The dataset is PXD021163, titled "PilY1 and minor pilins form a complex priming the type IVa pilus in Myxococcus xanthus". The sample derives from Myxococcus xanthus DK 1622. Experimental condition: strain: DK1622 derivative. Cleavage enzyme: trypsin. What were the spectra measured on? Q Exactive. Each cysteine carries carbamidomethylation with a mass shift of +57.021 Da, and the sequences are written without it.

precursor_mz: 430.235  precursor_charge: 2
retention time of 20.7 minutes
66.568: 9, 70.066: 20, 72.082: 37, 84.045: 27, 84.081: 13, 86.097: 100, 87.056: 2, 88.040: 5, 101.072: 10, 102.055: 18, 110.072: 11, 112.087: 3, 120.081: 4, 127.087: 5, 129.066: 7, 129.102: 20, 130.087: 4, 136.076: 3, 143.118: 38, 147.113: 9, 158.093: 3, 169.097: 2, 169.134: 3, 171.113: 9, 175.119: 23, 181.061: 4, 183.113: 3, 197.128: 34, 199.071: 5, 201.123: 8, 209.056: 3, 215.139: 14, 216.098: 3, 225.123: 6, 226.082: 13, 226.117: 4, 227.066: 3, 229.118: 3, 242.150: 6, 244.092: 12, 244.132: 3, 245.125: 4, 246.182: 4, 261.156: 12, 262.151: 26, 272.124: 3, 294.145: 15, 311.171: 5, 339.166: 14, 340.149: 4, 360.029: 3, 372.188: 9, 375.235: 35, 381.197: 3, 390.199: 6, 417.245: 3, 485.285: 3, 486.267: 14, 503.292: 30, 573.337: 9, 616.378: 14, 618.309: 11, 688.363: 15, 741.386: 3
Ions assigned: immonium E-H2O 84.045 | immonium L/I 86.097 | immonium N 87.056 | immonium Q 101.072 | a1 102.055 | immonium R-NH3 112.087 | y1-NH3 158.093 | y1 175.119 | internal-LS-H2O 183.113 | internal-LS 201.123 | a2 216.098 | b2-H2O 226.082 | b2-NH3 227.066 | internal-LQ 242.150 | b2 244.092 | y2-NH3 245.125 | y2 262.151 | b3-H2O 339.166 | b3-NH3 340.149 | y3 375.235 | y4-H2O 485.285 | y4-NH3 486.267 | y4 503.292 | y5 616.378
Suggested sequence: ENLQLSR [0.99]
Calculated mass: 858.4559 Da
Backbone bonds with an ion: 5 of 6
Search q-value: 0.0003
From protein: Receptor family ligand-binding protein (MXAN_1151, Q1DD62)
Location: 137-143